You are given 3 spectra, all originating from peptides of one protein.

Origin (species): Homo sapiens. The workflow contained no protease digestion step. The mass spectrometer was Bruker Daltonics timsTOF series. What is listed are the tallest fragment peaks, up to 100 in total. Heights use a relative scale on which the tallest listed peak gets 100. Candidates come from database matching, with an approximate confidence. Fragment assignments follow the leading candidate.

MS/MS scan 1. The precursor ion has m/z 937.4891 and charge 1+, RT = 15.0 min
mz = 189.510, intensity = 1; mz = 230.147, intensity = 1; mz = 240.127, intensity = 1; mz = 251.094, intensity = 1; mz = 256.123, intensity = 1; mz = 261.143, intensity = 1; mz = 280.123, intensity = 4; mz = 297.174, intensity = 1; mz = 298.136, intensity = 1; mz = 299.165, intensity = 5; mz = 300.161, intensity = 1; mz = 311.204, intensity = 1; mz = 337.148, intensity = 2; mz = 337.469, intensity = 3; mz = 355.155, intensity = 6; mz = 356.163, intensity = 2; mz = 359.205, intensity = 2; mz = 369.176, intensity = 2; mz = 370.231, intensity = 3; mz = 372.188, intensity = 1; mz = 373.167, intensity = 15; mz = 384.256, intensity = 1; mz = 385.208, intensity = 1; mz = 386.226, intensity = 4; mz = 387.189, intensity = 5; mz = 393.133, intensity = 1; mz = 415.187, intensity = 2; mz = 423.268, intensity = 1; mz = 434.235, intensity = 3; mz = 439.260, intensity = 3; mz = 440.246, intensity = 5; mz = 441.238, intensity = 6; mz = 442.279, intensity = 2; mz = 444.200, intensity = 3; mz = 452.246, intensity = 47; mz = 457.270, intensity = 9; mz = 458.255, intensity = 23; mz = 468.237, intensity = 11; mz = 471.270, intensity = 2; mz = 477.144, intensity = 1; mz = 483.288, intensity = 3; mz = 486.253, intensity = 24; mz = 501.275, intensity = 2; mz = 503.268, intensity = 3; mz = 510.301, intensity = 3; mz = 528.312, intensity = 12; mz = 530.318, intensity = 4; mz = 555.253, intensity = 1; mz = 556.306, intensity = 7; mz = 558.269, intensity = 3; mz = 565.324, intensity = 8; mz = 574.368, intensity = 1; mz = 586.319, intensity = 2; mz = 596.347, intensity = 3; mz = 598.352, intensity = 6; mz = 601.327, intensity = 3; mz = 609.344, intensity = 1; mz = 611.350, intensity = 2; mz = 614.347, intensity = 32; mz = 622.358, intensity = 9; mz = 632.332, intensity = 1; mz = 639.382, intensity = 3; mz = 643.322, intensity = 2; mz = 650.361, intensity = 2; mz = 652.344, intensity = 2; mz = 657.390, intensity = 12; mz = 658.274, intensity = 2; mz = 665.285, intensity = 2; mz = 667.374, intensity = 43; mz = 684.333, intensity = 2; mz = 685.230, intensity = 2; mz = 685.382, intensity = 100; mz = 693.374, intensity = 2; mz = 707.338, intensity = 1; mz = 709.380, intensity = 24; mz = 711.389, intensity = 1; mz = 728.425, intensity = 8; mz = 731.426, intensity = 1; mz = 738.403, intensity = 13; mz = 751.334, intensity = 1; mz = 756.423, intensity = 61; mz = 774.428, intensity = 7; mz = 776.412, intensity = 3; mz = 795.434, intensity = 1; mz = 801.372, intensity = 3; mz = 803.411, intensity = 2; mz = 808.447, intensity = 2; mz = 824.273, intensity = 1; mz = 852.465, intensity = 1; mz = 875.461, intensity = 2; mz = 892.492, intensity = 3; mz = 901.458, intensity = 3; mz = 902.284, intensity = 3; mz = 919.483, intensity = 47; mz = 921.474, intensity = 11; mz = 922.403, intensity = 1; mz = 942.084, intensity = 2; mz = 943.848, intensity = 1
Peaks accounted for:
| m/z | ion |
|---|---|
| 452.246 | y4+ |
| 565.324 | y5+ |
| 622.358 | y6+ |
| 709.380 | y7+ |
| 808.447 | y8+ |
| 373.167 | b4+ |
| 486.253 | b5+ |
| 614.347 | b6+ |
| 685.382 | b7+ |
| 756.423 | b8+ |
| 434.235 | y4-H2O+ |
| 355.155 | b4-H2O+ |
| 468.237 | b5-H2O+ |
| 596.347 | b6-H2O+ |
| 667.374 | b7-H2O+ |
| 738.403 | b8-H2O+ |
| 458.255 | a5+ |
| 657.390 | a7+ |
| 728.425 | a8+ |
| 919.483 | prec-H2O+ |
| 384.256 | int. IKAA |
| 356.163 | b4-H2O+ M+1 |
Match: EVSGIKAAY (0.99)

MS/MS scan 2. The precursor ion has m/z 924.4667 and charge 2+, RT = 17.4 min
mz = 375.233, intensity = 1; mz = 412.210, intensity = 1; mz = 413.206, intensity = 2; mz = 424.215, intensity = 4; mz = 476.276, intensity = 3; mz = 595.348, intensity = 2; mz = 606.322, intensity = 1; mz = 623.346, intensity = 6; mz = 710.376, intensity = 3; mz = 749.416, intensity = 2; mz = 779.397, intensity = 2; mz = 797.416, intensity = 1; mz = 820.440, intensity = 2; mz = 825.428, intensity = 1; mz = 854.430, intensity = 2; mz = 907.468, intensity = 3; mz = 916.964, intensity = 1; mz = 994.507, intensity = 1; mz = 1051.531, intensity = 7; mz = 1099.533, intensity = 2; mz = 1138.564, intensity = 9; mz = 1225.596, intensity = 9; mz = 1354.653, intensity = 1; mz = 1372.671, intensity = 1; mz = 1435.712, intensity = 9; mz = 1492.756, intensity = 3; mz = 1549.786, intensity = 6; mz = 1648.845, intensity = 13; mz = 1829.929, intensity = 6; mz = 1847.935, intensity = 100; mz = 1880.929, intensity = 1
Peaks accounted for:
| m/z | ion |
|---|---|
| 375.233 | y3+ |
| 476.276 | y4+ |
| 749.416 | y7+ |
| 820.440 | y8+ |
| 907.468 | y9+ |
| 994.507 | y10+ |
| 1051.531 | y11+ |
| 1138.564 | y12+ |
| 1225.596 | y13+ |
| 1435.712 | y15+ |
| 1492.756 | y16+ |
| 1549.786 | y17+ |
| 1648.845 | y18+ |
| 413.206 | b5+ |
| 623.346 | b7+ |
| 710.376 | b8+ |
| 797.416 | b9+ |
| 854.430 | b10+ |
| 1099.533 | b13+ |
| 1372.671 | b16+ |
| 606.322 | b7-NH3+ |
| 779.397 | b9-H2O+ |
| 1354.653 | b16-H2O+ |
| 595.348 | a7+ |
| 1847.935 | prec+ |
Match: AQVGGPISSGSSASSVTVTR (0.99)

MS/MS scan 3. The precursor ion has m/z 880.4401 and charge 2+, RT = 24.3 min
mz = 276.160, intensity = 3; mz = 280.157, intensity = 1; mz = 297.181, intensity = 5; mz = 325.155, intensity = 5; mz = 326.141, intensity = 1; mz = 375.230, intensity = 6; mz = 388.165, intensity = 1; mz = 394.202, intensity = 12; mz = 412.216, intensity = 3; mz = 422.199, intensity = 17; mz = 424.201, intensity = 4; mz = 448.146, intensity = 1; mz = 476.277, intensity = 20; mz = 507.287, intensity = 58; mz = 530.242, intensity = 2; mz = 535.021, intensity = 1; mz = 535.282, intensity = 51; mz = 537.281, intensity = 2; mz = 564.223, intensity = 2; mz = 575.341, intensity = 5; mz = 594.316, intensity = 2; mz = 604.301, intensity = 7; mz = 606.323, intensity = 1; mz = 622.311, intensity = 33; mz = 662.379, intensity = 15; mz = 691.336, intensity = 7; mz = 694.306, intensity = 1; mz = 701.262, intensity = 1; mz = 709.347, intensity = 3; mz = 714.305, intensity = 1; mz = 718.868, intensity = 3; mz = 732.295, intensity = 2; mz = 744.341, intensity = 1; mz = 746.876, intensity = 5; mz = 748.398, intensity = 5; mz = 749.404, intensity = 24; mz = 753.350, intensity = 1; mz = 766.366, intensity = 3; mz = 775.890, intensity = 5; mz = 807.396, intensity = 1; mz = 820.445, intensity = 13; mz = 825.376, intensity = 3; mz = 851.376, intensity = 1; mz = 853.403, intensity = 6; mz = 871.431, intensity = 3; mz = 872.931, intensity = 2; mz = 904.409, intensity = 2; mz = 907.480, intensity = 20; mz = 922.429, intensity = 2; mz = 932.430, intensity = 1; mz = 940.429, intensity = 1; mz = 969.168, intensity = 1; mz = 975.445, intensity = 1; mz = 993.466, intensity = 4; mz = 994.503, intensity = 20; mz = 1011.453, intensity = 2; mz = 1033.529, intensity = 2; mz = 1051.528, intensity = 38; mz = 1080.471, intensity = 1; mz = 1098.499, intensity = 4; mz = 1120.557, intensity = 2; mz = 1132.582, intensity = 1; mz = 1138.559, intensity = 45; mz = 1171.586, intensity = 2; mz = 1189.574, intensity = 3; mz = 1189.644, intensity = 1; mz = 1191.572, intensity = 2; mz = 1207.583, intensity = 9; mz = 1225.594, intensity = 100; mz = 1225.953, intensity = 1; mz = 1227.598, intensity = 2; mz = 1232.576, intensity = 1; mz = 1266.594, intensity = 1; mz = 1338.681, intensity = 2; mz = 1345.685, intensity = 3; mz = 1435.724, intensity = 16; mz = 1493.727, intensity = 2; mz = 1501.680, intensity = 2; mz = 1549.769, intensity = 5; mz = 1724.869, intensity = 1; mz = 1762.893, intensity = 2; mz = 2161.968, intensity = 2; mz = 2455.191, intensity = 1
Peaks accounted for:
| m/z | ion |
|---|---|
| 276.160 | y2+ |
| 375.230 | y3+ |
| 476.277 | y4+ |
| 575.341 | y5+ |
| 662.379 | y6+ |
| 749.404 | y7+ |
| 820.445 | y8+ |
| 907.480 | y9+ |
| 994.503 | y10+ |
| 1051.528 | y11+ |
| 1138.559 | y12+ |
| 1225.594 | y13+ |
| 1338.681 | y14+ |
| 1435.724 | y15+ |
| 746.876 | y16++ |
| 1549.769 | y17+ |
| 325.155 | b4+ |
| 422.199 | b5+ |
| 535.282 | b6+ |
| 622.311 | b7+ |
| 709.347 | b8+ |
| 766.366 | b9+ |
| 853.403 | b10+ |
| 940.429 | b11+ |
| 1011.453 | b12+ |
| 1098.499 | b13+ |
| 1033.529 | y11-H2O+ |
| 1120.557 | y12-H2O+ |
| 1207.583 | y13-H2O+ |
| 604.301 | b7-H2O+ |
| 691.336 | b8-H2O+ |
| 922.429 | b11-H2O+ |
| 993.466 | b12-H2O+ |
| 1080.471 | b13-H2O+ |
| 1266.594 | b15-H2O+ |
| 394.202 | a5+ |
| 507.287 | a6+ |
| 594.316 | a7+ |
| 871.431 | prec-H2O++ |
Match: (-17.03)-QVGGPISSGSSASSVTVTR (0.99)

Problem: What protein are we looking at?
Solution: Prelamin-A/C (LMNA, P02545).

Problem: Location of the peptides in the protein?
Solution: EVSGIKAAY (73-81), AQVGGPISSGSSASSVTVTR (605-624), QVGGPISSGSSASSVTVTR (606-624).

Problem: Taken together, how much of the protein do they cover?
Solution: Residue count: 29 covered of 664 total (4%).